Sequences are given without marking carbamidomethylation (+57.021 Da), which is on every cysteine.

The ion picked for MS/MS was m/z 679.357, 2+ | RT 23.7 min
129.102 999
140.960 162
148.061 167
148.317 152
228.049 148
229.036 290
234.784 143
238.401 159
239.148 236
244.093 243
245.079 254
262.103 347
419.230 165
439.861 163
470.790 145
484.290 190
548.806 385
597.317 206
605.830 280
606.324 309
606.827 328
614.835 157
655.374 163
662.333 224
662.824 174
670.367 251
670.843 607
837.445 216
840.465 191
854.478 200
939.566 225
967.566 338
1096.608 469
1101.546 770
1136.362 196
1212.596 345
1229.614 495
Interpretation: KQLERAQLENE (0.99)
Intensity explained: 58%
Cleavages seen: 6 of 10
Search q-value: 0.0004
Stretches of unproven order: L3-Q7
Assignments: 148.061: y1, 239.148: b2-H2O, 244.093: y2-H2O, 245.079: y2-NH3, 262.103: y2, 419.230: b7-NH3++, 484.290: b8++, 548.806: b9++, 597.317: b10-NH3++, 605.830: b10++, 670.843: p-NH3++, 837.445: b7-NH3, 854.478: b7, 939.566: a8, 967.566: b8, 1096.608: b9, 1101.546: y9, 1212.596: y10-NH3, 1229.614: y10

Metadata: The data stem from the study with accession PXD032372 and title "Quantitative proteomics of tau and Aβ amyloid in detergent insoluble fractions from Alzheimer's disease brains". The analysed material came from Homo sapiens. The proteins underwent Lys-N digestion. MS2 spectra: HCD, acquired on Orbitrap Eclipse.